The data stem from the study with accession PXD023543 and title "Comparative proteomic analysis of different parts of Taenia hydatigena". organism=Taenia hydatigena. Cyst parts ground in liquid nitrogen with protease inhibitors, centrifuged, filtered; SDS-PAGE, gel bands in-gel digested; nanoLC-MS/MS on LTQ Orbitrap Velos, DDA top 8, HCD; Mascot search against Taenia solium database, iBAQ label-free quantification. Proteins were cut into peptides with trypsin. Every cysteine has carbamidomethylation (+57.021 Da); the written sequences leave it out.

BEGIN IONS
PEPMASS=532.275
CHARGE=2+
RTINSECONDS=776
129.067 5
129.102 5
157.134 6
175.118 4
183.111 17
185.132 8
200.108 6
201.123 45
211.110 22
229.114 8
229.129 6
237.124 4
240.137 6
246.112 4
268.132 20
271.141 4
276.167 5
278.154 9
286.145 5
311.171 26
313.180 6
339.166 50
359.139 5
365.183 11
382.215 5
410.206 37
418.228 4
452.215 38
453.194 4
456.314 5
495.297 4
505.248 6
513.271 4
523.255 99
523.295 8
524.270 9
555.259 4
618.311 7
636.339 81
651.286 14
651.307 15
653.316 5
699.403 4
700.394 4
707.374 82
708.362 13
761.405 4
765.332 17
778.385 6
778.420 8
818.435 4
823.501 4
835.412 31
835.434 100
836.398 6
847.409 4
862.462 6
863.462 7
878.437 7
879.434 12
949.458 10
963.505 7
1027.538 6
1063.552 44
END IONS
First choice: EVGAAIASSMK, near certain, 99%
PTMs: none
Explained intensity: 66%
Cleavages seen: 8 of 10
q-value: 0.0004
From protein: Aldo_ket_red domain-containing protein (TASK_LOCUS2163, A0A0R3VXL8)
Neutral mass: 1062.535 Da
Order not fixed by the main ion series: E1-V2, M10-K11
Fragment assignments:
| m/z | ion |
|---|---|
| 278.154 | y2 |
| 365.183 | y3 |
| 452.215 | y4 |
| 523.255 | y5 |
| 636.339 | y6 |
| 707.374 | y7 |
| 778.420 | y8 |
| 835.434 | y9 |
| 418.228 | y9 2+ |
| 286.145 | b3 |
| 129.102 | y1-H2O |
| 505.248 | y5-H2O |
| 211.110 | b2-H2O |
| 268.132 | b3-H2O |
| 339.166 | b4-H2O |
| 410.206 | b5-H2O |
| 523.295 | b6-H2O |
| 201.123 | a2 |
| 1063.552 | parent |
| 129.067 | int GA |